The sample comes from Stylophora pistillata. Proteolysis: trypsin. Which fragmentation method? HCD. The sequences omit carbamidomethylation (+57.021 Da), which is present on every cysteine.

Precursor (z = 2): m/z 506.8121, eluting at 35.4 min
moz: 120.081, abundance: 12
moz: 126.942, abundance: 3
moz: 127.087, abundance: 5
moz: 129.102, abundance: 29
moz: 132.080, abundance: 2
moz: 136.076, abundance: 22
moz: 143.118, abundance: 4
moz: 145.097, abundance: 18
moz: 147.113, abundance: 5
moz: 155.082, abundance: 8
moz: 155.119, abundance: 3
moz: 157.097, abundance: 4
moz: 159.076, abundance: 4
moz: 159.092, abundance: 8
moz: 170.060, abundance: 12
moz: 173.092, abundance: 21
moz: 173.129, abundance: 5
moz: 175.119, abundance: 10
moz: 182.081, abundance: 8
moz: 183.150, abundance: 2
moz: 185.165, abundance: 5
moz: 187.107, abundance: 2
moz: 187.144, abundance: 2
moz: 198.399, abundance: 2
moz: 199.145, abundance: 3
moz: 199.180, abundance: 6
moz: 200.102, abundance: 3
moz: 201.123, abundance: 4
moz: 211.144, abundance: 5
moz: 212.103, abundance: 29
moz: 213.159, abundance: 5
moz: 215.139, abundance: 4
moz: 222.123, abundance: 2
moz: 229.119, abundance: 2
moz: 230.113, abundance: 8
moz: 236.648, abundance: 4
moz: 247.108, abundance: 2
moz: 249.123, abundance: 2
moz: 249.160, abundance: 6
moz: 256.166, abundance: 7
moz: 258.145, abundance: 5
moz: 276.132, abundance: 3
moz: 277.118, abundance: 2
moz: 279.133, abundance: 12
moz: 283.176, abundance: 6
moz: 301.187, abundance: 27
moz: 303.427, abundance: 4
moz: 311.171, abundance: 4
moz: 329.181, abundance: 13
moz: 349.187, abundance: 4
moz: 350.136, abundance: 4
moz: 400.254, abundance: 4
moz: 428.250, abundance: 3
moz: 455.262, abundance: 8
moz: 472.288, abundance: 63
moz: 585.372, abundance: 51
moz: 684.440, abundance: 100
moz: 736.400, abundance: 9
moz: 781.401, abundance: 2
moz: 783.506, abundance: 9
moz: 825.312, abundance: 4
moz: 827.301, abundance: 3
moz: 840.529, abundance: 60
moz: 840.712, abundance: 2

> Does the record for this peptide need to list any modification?
No modifications to list.

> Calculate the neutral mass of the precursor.
With 1.00728 as the proton mass, (m/z − 1.00728) × 2 = 1011.610 Da.

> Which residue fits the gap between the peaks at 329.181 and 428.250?
Here the gap is 99.069, a match for valine (V) with its residue mass of 99.068.

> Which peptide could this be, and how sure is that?
ATGVVLPLSR
How sure: firm, 99%

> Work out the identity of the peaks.
m/z 175.119: y1+
m/z 472.288: y4+
m/z 585.372: y5+
m/z 684.440: y6+
m/z 783.506: y7+
m/z 840.529: y8+
m/z 173.092: b2+
m/z 230.113: b3+
m/z 329.181: b4+
m/z 428.250: b5+
m/z 455.262: y4-NH3+
m/z 155.082: b2-H2O+
m/z 212.103: b3-H2O+
m/z 311.171: b4-H2O+
m/z 145.097: a2+
m/z 301.187: a4+
m/z 400.254: a5+
m/z 129.102: int GV-CO
m/z 157.097: int GV
m/z 159.076: int TG
m/z 173.129: int LS-CO
m/z 183.150: int LP-CO
m/z 185.165: int VL-CO
m/z 199.145: int VV
m/z 201.123: int LS
m/z 211.144: int LP
m/z 213.159: int VL
m/z 256.166: int GVV
m/z 258.145: int TGV

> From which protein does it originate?
Alpha-aminoadipic semialdehyde synthase, mitochondrial (Aass, A0A2B4RMQ4), residues 1342 to 1351.

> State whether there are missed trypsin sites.
None present.

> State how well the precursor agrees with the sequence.
Error in ppm: +1.9 (calculated m/z 506.8111).